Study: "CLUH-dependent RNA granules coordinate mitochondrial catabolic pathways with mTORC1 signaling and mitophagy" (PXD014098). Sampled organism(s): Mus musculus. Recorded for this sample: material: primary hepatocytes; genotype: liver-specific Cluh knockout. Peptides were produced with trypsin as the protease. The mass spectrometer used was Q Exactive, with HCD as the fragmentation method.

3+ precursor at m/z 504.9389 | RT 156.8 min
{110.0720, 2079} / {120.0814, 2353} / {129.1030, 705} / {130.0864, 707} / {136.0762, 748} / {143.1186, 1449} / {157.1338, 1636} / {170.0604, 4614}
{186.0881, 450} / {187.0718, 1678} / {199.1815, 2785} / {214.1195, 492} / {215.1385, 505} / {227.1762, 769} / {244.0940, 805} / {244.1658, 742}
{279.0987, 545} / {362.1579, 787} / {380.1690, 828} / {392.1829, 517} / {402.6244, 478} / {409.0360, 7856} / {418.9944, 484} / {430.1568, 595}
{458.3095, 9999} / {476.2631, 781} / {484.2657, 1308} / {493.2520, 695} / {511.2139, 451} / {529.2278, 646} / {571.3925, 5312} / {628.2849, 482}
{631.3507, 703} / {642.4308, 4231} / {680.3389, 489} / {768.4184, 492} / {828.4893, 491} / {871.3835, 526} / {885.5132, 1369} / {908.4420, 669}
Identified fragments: {"458.3095": "y4", "571.3925": "y5", "642.4308": "y6", "828.4893": "y8", "885.5132": "y9", "214.1195": "b2", "529.2278": "b5", "628.2849": "b6", "871.3835": "b9", "227.1762": "y2-18", "511.2139": "b5-18", "244.0940": "internal GGE", "430.1568": "internal NADE"}
Peptide matches:
- VNADEVGGEALGRLL (near certain, 99%)
Mods: none
Molecular formula: C64H109N19O23
Intensity explained: 41%
Bond coverage: 7 of 14
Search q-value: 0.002
Observed mass: 1511.795 Da
Cleavage: one end was not made by the enzyme